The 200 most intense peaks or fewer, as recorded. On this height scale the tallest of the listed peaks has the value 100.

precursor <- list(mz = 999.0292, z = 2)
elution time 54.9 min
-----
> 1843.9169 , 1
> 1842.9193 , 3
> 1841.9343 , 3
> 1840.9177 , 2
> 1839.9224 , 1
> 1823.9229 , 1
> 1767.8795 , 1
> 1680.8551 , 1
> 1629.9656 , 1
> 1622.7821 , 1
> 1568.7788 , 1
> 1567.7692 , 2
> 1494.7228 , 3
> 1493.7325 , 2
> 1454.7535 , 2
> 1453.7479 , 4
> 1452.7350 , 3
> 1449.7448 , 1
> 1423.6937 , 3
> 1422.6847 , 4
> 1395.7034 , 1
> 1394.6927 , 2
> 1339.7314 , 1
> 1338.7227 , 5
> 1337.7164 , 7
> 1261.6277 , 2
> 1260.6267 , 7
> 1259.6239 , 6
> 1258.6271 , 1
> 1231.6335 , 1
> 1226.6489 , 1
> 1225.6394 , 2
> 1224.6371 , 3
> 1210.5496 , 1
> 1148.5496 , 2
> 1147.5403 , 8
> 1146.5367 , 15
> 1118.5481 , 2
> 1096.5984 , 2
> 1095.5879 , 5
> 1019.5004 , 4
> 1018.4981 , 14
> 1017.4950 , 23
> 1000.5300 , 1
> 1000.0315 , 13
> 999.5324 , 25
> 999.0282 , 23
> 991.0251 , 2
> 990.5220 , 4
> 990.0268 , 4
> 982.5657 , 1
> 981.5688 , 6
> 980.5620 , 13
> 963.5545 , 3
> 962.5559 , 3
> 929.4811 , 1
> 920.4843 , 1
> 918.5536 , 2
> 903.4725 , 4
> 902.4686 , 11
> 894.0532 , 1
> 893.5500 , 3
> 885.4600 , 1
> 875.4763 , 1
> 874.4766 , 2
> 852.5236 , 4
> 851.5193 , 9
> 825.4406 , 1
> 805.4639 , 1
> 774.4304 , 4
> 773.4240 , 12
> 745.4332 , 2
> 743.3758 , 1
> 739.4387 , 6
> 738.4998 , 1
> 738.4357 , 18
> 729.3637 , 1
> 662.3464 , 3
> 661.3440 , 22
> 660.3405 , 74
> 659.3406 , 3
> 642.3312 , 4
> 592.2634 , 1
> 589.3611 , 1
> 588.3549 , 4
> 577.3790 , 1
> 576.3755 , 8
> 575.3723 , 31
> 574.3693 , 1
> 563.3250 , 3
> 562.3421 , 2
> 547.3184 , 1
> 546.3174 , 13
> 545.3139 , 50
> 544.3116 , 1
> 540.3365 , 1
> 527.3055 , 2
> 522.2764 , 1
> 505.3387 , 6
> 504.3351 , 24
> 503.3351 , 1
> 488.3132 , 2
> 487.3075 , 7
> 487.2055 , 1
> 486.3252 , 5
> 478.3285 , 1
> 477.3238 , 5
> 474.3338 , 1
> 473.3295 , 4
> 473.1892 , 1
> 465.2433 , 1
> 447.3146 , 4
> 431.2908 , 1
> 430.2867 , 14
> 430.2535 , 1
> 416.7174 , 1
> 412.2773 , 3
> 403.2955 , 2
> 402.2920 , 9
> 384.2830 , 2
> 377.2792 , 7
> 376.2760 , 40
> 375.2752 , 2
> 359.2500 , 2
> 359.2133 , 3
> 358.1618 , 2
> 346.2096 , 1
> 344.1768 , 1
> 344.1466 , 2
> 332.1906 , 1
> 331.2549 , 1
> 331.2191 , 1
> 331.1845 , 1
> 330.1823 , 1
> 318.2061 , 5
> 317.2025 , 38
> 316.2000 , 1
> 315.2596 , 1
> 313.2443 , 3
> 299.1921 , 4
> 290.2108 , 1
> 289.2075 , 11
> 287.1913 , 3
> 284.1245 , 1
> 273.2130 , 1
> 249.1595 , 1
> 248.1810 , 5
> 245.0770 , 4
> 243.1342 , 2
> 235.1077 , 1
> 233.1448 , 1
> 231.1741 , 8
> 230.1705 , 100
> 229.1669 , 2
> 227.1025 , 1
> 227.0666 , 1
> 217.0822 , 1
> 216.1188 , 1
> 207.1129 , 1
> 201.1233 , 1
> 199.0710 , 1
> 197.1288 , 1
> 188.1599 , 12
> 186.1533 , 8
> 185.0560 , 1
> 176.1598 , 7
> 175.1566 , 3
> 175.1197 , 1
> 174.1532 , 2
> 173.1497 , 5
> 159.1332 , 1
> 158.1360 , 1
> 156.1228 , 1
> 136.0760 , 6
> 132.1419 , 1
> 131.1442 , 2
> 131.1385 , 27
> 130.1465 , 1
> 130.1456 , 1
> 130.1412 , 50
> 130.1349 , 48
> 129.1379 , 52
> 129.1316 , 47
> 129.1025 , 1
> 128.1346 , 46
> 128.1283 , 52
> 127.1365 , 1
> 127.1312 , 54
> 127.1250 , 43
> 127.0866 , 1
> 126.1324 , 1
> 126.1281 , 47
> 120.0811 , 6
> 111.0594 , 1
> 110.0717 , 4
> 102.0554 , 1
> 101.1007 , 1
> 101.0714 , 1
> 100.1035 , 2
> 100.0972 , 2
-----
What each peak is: 376.2760 y1; 504.3351 y2; 575.3723 y3; 738.4357 y4; 851.5193 y5; 980.5620 y6; 1095.5879 y7; 1224.6371 y8; 1337.7164 y9; 1452.7350 y10; 1567.7692 y11; 1680.8551 y12; 317.2025 b1; 430.2867 b2; 545.3139 b3; 660.3405 b4; 773.4240 b5; 902.4686 b6; 1017.4950 b7; 1146.5367 b8; 1259.6239 b9; 1422.6847 b10; 1493.7325 b11; 359.2500 y1-NH3; 486.3252 y2-H2O; 487.3075 y2-NH3; 962.5559 y6-H2O; 412.2773 b2-H2O; 527.3055 b3-H2O; 642.3312 b4-H2O; 289.2075 a1; 402.2920 a2; 745.4332 a5; 874.4766 a6; 1118.5481 a8; 1231.6335 a9; 1394.6927 a10; 990.0268 precursor-H2O++; 999.0282 precursor++; 207.1129 int YA-CO; 217.0822 int ED-CO; 227.0666 int ED-H2O; 235.1077 int YA; 243.1342 int LE; 245.0770 int ED; 344.1466 int IDD; 358.1618 int DLE; 473.1892 int DDLE; 487.2055 int LEDE; 101.0714 immonium Q; 102.0554 immonium E; 136.0760 immonium Y; 230.1705 intact tag; 126.1281 tag reporter; 126.1324 tag reporter; 127.1250 tag reporter; 127.1312 tag reporter; 127.1365 tag reporter; 128.1283 tag reporter; 128.1346 tag reporter; 129.1316 tag reporter; 129.1379 tag reporter; 130.1349 tag reporter; 130.1412 tag reporter; 130.1456 tag reporter; 130.1465 tag reporter; 131.1385 tag reporter; 131.1442 tag reporter; 132.1419 tag reporter isotope; 231.1741 intact tag isotope; 290.2108 a1 isotope; 318.2061 b1 isotope; 377.2792 y1 isotope; 403.2955 a2 isotope; 431.2908 b2 isotope; 488.3132 y2-NH3 isotope; 505.3387 y2 isotope; 546.3174 b3 isotope; 547.3184 b3 2nd isotope; 576.3755 y3 isotope; 577.3790 y3 2nd isotope; 661.3440 b4 isotope; 662.3464 b4 2nd isotope; 739.4387 y4 isotope; 774.4304 b5 isotope; 852.5236 y5 isotope; 875.4763 a6 isotope; 903.4725 b6 isotope; 963.5545 y6-H2O isotope; 981.5688 y6 isotope; 982.5657 y6 2nd isotope; 990.5220 precursor-H2O++ isotope; 991.0251 precursor-H2O++ 2nd isotope; 999.5324 precursor++ isotope; 1000.0315 precursor++ 2nd isotope; 1000.5300 precursor++ 3rd isotope; 1018.4981 b7 isotope; 1019.5004 b7 2nd isotope; 1096.5984 y7 isotope; 1147.5403 b8 isotope; 1148.5496 b8 2nd isotope; 1225.6394 y8 isotope; 1226.6489 y8 2nd isotope; 1260.6267 b9 isotope; 1261.6277 b9 2nd isotope; 1338.7227 y9 isotope; 1339.7314 y9 2nd isotope; 1395.7034 a10 isotope; 1423.6937 b10 isotope; 1453.7479 y10 isotope; 1454.7535 y10 2nd isotope; 1568.7788 y11 isotope
Assignment: [+229.1629]-SIDDLEDELYAQK[+229.1629] (99%)
Modifications: a TMT 6/10/11-plex tag on the N-terminus and a TMT 6/10/11-plex tag on K13
Monoisotopic mass: 1996.0406 Da
Backbone bonds with an ion: 12 of 12
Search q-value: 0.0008
Protein: Tropomyosin alpha-1 chain (Tpm1, P58771)
Species: Mus musculus
Observed mass: 1996.044 Da
Order taken from the database: none

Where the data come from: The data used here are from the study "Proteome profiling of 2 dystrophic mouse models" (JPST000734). The analysed material came from Mus musculus. Experimental condition: strain: C57BL/6 background; material: tibialis anterior muscle; health: mixed: healthy and Duchenne muscular dystrophy models; multiplexed genotypes: wild type, mdx, mdx52 (3 mice each); fraction: IEF fraction 33. The proteins had been digested by trypsin. Fragmentation was carried out by HCD, with Q Exactive as the instrument.